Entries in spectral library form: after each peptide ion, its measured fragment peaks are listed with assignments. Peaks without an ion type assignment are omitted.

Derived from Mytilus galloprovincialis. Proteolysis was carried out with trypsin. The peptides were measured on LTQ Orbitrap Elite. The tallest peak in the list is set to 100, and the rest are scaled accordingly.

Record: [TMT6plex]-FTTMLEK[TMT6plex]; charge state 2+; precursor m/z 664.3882
#1 120.081: 4% F immonium
#2 230.170: 100% tag ion
#3 349.243: 19% a1
#4 376.276: 23% y1
#5 377.238: 25% b1
#6 450.288: 5% a2
#7 478.285: 11% b2
#8 505.317: 15% y2
#9 579.333: 23% b3
#10 618.401: 17% y3
#11 682.379: 11% a4
#12 692.363: 6% b4-H2O
#13 710.371: 33% b4
#14 749.444: 25% y4
#15 823.460: 15% b5
#16 850.487: 16% y5
#17 951.534: 15% y6
#18 952.502: 10% b6
How sure: 99%

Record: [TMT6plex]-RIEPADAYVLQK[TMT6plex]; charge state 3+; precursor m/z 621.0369
#1 136.076: 62% Y immonium
#2 230.170: 53% tag ion
#3 284.125: 6% int. PAD
#4 376.275: 38% y1
#5 456.262: 5% b6²⁺
#6 482.329: 6% b2-NH3
#7 487.307: 11% y2-NH3
#8 504.334: 56% y2
#9 600.398: 7% a3
#10 611.372: 15% b3-NH3
#11 617.418: 58% y3
#12 628.396: 11% b3
#13 716.486: 16% y4
#14 879.547: 7% y5
#15 894.484: 18% b6-NH3
#16 911.512: 100% b6
#17 965.517: 5% b7-NH3
#18 982.552: 59% b7
#19 1117.617: 47% a8
#20 1145.611: 36% b8
#21 1216.687: 25% y9-NH3
How sure: 99%

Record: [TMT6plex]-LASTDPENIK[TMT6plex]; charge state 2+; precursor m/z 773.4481
#1 230.170: 100% tag ion
#2 315.259: 27% a1
#3 341.145: 5% int. PEN
#4 343.255: 31% b1
#5 376.276: 31% y1
#6 386.297: 6% a2
#7 414.292: 24% b2
#8 454.230: 4% int. PENI
#9 473.329: 6% a3
#10 489.359: 14% y2
#11 501.323: 9% b3
#12 602.369: 8% b4
#13 603.404: 16% y3
#14 717.397: 92% b5
#15 732.443: 7% y4
#16 829.497: 97% y5
#17 943.488: 12% b7
#18 1045.565: 7% y7
#19 1057.535: 17% b8
#20 1132.594: 6% y8
#21 1170.619: 7% b9
#22 1203.641: 25% y9
How sure: 99%

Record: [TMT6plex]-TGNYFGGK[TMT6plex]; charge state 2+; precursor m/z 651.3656
#1 120.081: 5% F immonium
#2 136.076: 12% Y immonium
#3 230.170: 100% tag ion
#4 303.223: 6% a1
#5 331.218: 8% b1
#6 376.277: 20% y1
#7 388.240: 4% b2
#8 433.298: 13% y2
#9 474.287: 11% a3
#10 490.319: 25% y3
#11 502.284: 19% b3
#12 637.392: 21% y4
#13 665.345: 17% b4
#14 784.416: 5% a5
#15 800.451: 12% y5
#16 812.412: 16% b5
#17 869.438: 7% b6
#18 926.451: 10% b7
#19 971.513: 24% y7
How sure: 99%